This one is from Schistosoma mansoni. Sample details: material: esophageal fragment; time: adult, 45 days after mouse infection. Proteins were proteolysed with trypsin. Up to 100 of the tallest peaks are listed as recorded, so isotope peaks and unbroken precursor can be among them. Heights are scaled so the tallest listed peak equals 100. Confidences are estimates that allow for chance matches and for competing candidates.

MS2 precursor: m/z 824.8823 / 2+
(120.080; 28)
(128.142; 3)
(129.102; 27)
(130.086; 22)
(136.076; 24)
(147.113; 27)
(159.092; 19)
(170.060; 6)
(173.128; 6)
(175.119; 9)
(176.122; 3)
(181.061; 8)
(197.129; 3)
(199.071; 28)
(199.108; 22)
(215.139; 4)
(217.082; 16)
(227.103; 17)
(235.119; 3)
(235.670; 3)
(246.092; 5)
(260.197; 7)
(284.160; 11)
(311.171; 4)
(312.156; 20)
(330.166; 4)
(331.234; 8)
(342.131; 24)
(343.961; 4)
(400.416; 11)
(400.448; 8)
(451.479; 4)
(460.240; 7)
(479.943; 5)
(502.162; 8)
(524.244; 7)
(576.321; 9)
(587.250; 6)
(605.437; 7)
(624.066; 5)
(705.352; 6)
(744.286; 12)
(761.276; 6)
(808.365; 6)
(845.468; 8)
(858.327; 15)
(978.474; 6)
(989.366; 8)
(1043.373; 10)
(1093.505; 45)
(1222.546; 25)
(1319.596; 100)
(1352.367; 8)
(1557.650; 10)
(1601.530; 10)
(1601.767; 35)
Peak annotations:
129.10 → y1-H2O
130.09 → y1-NH3
147.11 → y1
199.07 → b2-H2O
199.11 → PE-CO internal
217.08 → b2
227.10 → PE internal
246.09 → NM internal
260.20 → y2
312.16 → b3-H2O
330.17 → b3
331.23 → y3
342.13 → PED internal
502.16 → PEDC[Carbamidomethyl] internal
576.32 → y5
744.29 → PEDC[Carbamidomethyl]LE internal
978.47 → y8
1093.51 → y9
1222.55 → y10
1319.60 → y11
Candidate: [Acetyl]-SSLPEDC[Carbamidomethyl]LENMAIK
Confidence: 0.99
Molecular formula: C68H113N17O26S2 | Calculated mass: 1647.7484 Da | Precursor error: +1.0 ppm | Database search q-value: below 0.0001